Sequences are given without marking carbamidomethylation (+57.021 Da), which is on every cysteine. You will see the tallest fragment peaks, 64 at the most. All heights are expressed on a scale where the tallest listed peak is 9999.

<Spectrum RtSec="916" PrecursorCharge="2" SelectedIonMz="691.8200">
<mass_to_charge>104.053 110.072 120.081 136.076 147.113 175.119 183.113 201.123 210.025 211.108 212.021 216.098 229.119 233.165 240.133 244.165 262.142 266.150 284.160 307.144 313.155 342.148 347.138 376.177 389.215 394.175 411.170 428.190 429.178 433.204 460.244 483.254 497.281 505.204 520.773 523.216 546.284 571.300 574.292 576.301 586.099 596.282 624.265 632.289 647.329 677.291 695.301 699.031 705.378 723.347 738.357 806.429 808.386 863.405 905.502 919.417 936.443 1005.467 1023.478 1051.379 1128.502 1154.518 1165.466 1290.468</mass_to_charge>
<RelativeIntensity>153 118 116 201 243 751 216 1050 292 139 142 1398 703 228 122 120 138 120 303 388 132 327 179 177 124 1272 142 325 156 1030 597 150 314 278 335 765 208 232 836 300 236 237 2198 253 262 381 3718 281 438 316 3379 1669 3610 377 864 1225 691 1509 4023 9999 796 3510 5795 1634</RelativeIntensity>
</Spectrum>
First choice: EVMSQLATESCK (very high, 99%)
Molecular formula: C55H95N15O22S2
Calculated mass: 1381.6218 Da
Error: +2.7 ppm
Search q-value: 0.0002
Protein: Phosphoenolpyruvate carboxylase (PPAR00522_LOCUS15599, A0A7S0V6Q7)
Position in protein: 217-228
Stretches of unproven order: E1-V2
Peak assignments: 104.05 immonium M, 147.11 y1+, 201.12 a2+, 211.11 b2-H2O+, 216.10 internal-SQ, 229.12 b2+, 307.14 y2+, 342.15 b3-H2O+, 347.14 internal-MSQ, 394.18 y3+, 429.18 b4-H2O+, 505.20 y4-H2O+, 523.22 y4+, 624.27 y5+, 677.29 y6-H2O+, 695.30 y6+, 808.39 y7+, 919.42 y8-NH3+, 936.44 y8+, 1005.47 y9-H2O+, 1023.48 y9+, 1154.52 y10+

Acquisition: Source species: Polytomella sp. SAG 198.80. Sample conditions: strain: SAG 198.80; material: cells; medium: HBP medium with butyrate (1 gC/L); time: exponential growth phase. Enzyme used for proteolysis: trypsin. Instrument | Q Exactive HF.